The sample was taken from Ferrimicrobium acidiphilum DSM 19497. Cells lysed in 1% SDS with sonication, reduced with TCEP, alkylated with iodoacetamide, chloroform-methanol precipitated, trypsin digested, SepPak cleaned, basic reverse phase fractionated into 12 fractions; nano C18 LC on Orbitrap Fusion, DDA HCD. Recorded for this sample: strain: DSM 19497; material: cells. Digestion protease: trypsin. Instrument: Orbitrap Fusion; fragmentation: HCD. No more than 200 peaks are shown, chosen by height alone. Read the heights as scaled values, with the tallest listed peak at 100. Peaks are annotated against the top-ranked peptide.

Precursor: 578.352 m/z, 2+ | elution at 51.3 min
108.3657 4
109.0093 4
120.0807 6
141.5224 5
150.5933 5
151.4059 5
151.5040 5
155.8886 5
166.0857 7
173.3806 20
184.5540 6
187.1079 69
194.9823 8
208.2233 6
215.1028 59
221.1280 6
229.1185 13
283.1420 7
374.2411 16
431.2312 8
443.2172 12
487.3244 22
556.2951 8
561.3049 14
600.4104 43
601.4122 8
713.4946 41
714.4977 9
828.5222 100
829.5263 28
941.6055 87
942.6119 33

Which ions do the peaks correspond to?
- 187.1079: a2
- 215.1028: b2
- 229.1185: int. ID
- 374.2411: y3
- 443.2172: b4
- 487.3244: y4
- 556.2951: b5
- 600.4104: y5
- 601.4122: y5 M+1
- 713.4946: y6
- 714.4977: y6 M+1
- 828.5222: y7
- 829.5263: y7 M+1
- 941.6055: y8
- 942.6119: y8 M+1

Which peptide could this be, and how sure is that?
* DVIDIILNLK, probability 0.99

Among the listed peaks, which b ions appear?
b2, b4 and b5.

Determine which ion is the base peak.
m/z 828.5222 is assigned as y7, that is, the last 7 residues (DIILNLK), charge 1+.

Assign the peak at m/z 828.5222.
Ion y7 is the peak at m/z 828.5222: the last 7 residues (DIILNLK), charge 1+.